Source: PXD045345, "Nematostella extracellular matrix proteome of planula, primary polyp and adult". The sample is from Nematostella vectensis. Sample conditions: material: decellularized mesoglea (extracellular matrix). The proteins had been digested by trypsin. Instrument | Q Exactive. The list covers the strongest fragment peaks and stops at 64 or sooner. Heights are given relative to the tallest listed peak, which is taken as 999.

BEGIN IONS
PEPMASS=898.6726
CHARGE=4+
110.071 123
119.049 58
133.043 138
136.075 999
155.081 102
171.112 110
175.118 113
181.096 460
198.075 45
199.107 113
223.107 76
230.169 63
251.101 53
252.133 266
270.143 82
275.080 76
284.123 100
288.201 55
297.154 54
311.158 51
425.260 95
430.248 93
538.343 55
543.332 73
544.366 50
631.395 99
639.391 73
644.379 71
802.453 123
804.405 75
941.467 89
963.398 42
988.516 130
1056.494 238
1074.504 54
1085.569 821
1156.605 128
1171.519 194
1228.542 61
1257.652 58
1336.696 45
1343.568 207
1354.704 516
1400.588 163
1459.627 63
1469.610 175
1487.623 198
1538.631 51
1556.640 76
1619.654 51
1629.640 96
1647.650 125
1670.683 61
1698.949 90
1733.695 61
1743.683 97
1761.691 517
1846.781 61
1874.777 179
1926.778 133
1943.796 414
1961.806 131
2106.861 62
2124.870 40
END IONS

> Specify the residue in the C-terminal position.
Arginine, i.e. R.

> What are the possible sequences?
(tmt)-AEITC(cam)HDN(deam)GDGSC(cam)NISYLPTAPGEYTIHIR
Assignment confidence: confident

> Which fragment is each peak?
  136.075 Y immonium
  1085.569 y9
  1761.691 b14
  1354.704 y12
  181.096 int(PT-H2O)
  1943.796 b16-H2O
  252.133 int(PTA-H2O)
  1056.494 b7
  1343.568 b10
  1487.623 b12
  1171.519 b8
  1874.777 b15
  1469.610 b12-H2O
  1400.588 b11
  133.043 C(cam) immonium
  1961.806 b16
  988.516 y8
  1156.605 y10
  1647.650 b13
  802.453 y6
  110.071 H immonium
  175.118 y1
  199.107 int(PT)
  171.112 int(PT-CO)
  155.081 int(PG)
  284.123 int(PGE)
  1743.683 b14-H2O
  1629.640 b13-H2O
  425.260 y3
  430.248 b2
  941.467 b6
  270.143 int(PTA)
  223.107 int(SY-CO)
  275.080 int(C(cam)N)
  804.405 b5
  543.332 b3
  639.391 y5
  644.379 b4
  230.169 tag ion
  1459.627 a12
  2106.861 b17-H2O
  1733.695 a14
  1228.542 b9
  1846.781 a15
  1257.652 y11
  288.201 y2
  538.343 y4
  251.101 int(SY)
  1619.654 a13
  1336.696 y12-H2O
  2124.870 b17

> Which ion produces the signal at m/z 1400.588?
What appears at m/z 1400.588 is b11, namely the first 11 residues (AEITCHDNGDG), charge 1+.

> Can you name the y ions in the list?
y1, y2, y3, y4, y5, y6, y8, y9, y10, y11 and y12.

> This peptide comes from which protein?
Calponin-homology (CH) domain-containing protein (NEMVEDRAFT_v1g239614, A7RNL3), residues 3030 to 3059.

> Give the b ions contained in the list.
b2, b3, b4, b5, b6, b7, b8, b9, b10, b11, b12, b13, b14, b15, b16 and b17.